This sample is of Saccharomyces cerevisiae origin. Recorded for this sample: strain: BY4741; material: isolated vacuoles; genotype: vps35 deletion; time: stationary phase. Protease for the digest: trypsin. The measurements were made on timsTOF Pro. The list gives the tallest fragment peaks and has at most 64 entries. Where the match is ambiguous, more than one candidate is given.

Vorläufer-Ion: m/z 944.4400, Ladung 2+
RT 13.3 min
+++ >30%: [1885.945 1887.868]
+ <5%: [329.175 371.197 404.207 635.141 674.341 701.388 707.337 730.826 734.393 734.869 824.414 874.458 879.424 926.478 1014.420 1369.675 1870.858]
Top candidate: MTIEGEESHLSEEQLR [low, 60%]
Neutral mass: 1886.865 Da
Peak annotations:
| m/z | ion |
|---|---|
| 674.341 | y5 |
| 874.458 | y7 |
| 707.337 | y12++ |
| 1014.420 | b9 |
| 1887.868 | precursor |